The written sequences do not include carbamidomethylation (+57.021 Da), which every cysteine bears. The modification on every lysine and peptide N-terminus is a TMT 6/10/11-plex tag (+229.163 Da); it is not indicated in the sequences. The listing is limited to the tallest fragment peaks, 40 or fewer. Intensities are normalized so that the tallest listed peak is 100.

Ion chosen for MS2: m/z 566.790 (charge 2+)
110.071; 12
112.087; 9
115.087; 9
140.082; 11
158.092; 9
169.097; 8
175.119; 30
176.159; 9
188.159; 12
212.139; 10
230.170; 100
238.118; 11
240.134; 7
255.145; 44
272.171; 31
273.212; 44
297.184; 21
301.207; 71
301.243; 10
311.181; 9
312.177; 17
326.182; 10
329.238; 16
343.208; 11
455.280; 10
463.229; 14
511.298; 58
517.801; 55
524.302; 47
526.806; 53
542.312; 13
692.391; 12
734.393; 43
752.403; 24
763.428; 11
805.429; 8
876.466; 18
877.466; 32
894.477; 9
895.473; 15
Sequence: APGS[Phospho]PAAPR - 99%
Elemental formula: C43[13C]4H79N13[15N]O16P
Theoretical neutral mass: 1131.5641 Da
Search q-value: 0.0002
Source protein: Neural proliferation differentiation and control protein 1 (NPDC1, Q9NQX5)
Position in protein: 226-234
Observed mass: 1131.565 Da
Order not fixed by the main ion series: P2-G3, P5-A6
Peak identities:
112.087 → Imm-R-NH3
158.092 → y1-NH3
169.097 → int. PA
175.119 → y1
230.170 → tag ion
240.134 → int. PAA
255.145 → y2-NH3
272.171 → y2
273.212 → a1
301.207 → b1
326.182 → y3-NH3
343.208 → y3
455.280 → b3
511.298 → y5
517.801 → precursor-H3PO4++
524.302 → b4-H3PO4
692.391 → b6-H3PO4
734.393 → y8-H3PO4
763.428 → b7-H3PO4

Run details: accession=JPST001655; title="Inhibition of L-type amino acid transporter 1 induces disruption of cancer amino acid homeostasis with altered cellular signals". Sample organism: Homo sapiens. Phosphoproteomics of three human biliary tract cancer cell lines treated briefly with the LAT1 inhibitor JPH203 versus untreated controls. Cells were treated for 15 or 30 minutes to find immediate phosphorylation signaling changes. Sample conditions: material: biliary tract cancer cells; strain: KKU-100; time: 30 min; extract: Fe(III)-IMAC phosphopeptide enrichment. The protein sample was treated with trypsin for digestion. The measurements were made on Q Exactive.